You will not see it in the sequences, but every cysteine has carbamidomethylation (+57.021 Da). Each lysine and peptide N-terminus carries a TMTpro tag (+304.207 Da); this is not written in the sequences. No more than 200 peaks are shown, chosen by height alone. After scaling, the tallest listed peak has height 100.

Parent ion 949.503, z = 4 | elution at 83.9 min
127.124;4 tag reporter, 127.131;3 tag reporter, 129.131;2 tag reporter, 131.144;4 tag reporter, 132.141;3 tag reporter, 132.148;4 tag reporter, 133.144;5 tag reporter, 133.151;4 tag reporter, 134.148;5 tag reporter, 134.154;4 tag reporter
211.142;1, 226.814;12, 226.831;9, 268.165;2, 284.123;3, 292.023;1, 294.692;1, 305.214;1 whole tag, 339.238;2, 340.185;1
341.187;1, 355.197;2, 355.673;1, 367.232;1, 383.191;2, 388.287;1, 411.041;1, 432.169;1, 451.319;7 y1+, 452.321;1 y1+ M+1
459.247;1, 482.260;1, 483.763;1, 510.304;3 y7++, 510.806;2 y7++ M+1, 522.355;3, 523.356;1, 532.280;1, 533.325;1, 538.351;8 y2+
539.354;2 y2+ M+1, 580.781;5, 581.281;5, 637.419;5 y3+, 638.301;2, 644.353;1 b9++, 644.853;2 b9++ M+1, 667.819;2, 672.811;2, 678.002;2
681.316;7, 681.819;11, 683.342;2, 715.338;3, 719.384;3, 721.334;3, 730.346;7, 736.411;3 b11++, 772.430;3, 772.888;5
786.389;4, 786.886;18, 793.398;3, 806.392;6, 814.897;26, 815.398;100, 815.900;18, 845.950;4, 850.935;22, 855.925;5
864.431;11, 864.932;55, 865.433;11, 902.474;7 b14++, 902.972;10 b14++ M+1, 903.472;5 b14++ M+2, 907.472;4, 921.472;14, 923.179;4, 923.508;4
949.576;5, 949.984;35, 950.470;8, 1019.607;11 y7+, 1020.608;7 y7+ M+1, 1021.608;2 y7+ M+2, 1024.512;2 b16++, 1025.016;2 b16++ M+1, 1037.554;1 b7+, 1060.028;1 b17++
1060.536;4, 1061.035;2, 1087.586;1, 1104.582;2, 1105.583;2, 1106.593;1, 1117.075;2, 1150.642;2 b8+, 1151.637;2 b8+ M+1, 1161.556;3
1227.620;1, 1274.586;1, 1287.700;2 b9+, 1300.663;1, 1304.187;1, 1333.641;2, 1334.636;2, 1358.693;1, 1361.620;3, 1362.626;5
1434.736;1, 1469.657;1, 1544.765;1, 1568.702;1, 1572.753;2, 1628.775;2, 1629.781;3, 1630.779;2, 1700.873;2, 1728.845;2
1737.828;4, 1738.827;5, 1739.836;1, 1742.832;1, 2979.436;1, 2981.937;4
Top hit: TFAQDVALHIAAM[+15.9949]NPM[+15.9949]AISSEQIPADVVSK
Confidence in the match: fairly confident
Modifications: oxidation on M13 and oxidation on M16
Formula: C154[13C]14H274N38[15N]4O52S2
Share of listed intensity explained: 19%
From protein: Elongation factor Ts (tsf, P61331)
Observed mass: 3793.983 Da
Order taken from the database: T1-A7, I10-A11, A12-N14, P15-M16, I18-I23, P24-V27

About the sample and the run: Sample species: Bdellovibrio bacteriovorus HD100. Sample details: strain: HD100 and K-12 MG1655; material: cell pellet; genotype: wild type; medium: Ca/HEPES buffer. The peptides come from proteins digested with trypsin. Which instrument? Orbitrap Fusion Lumos.